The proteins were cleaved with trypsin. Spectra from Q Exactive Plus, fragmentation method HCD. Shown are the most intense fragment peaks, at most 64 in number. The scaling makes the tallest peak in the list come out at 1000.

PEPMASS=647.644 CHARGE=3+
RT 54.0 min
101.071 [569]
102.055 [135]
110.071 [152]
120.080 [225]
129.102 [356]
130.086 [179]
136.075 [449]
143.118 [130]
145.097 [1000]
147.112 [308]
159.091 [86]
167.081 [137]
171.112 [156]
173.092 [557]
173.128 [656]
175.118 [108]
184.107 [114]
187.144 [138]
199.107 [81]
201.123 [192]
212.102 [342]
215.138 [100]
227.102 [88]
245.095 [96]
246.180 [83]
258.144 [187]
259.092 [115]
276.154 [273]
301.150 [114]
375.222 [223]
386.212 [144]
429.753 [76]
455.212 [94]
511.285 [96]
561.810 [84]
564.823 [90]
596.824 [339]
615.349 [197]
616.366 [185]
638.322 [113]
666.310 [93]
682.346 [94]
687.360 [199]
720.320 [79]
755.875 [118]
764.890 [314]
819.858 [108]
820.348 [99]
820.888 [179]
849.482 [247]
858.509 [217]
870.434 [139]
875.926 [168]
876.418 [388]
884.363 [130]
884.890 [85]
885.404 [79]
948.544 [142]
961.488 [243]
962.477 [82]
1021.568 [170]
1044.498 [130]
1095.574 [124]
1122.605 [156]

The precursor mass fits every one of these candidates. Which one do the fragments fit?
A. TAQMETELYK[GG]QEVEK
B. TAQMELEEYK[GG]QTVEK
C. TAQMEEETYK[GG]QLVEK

C fits best.

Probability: 99%
Identified fragments:
101.071: immonium Q
102.055: immonium E
129.102: y1-H2O
130.086: y1-NH3
136.075: immonium Y
145.097: a2
147.112: y1
173.092: b2
258.144: y2-H2O
259.092: int(EE)
276.154: y2
301.150: b3
375.222: y3
429.753: y6^2
511.285: y7^2
561.810: y8^2
616.366: y5
682.346: y10-NH3^2
820.888: y12^2
858.509: y6
875.926: y13-H2O^2
876.418: y13-NH3^2
1021.568: y7
1122.605: y8